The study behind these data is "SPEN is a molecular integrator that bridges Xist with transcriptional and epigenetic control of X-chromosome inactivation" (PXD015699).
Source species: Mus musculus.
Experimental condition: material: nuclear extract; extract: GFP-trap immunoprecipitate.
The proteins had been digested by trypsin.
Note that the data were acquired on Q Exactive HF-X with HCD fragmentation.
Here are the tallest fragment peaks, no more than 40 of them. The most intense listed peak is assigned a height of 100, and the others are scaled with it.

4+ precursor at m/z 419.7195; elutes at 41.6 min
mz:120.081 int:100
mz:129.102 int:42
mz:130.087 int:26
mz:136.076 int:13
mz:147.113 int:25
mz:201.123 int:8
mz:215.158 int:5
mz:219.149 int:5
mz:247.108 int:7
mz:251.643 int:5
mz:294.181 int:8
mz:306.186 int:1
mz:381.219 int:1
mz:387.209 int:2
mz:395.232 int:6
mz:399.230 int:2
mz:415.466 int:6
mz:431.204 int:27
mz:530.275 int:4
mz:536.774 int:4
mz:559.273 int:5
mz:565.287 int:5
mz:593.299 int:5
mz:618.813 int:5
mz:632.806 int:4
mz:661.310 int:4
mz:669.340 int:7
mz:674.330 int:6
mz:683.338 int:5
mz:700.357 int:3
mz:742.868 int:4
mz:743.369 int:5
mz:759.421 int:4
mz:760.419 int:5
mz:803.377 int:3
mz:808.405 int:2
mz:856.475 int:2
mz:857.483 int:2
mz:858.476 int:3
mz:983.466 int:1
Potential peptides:
1. QYRVGTDRTGFTFK | 0.99
Mods: none
Calculated mass: 1674.8478 Da
Explained intensity: 76%
Bond coverage: 7 of 13
Protein: DNA replication licensing factor MCM5 (Mcm5, P49718)
Species: Mus musculus
Neutral mass: 1674.849 Da
Residues the ladder does not order: Q1-V4, T6-D7, T9-F11
Peaks accounted for: 147.11 y1, 294.18 y2, 395.23 y3, 700.36 y6, 856.48 y7, 536.77 y9^2, 565.29 y10^2, 129.10 y1-18, 130.09 y1-17, 683.34 y6-17, 431.20 b3-17, 530.28 b4-17, 803.38 b7-17, 559.27 b10-17^2, 632.81 b11-17^2, 415.47 precursor-17^4, 120.08 Imm-F, 136.08 Imm-Y